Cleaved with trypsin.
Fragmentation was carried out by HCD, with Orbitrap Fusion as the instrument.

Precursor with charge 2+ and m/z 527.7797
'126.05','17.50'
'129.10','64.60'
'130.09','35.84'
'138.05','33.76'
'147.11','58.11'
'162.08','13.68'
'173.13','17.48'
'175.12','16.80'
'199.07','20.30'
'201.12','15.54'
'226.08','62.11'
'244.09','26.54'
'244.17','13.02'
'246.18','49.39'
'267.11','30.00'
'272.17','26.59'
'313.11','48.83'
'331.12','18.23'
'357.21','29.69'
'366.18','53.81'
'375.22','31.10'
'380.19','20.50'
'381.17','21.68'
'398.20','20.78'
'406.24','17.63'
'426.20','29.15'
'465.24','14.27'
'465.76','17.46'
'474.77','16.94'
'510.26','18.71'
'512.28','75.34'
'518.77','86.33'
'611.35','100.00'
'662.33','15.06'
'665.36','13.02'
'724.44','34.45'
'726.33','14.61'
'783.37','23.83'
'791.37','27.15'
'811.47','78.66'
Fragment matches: y1 +K at 147.11; y2 +V at 246.18; y3 +E at 375.22; y4 +H at 512.28; y5 +V at 611.35; y6 +I at 724.44; y7 +S at 811.47; y7^2+ at 406.24; b2 +EN at 244.09; b3 +S at 331.12; y1-18 at 129.10; y1-17 at 130.09; y3-18 at 357.21; b2-18 at 226.08; b3-18 at 313.11; b4-18 at 426.20; b6-18 at 662.33; b7-18 at 791.37; precursor-18^2+ at 518.77; internal SI-28 at 173.13; internal SI at 201.12; internal HE at 267.11; internal VHE at 366.18; internal VHEV at 465.24
Sequences that fit:
- ENSIVHEVK (secure)
Formula: C45H75N13O16
Theoretical neutral mass: 1053.5455 Da
Precursor mass error: -0.6 ppm
Bonds covered: 7 of 8
Measured neutral mass: 1053.545 Da
Order taken from the database: E1-N2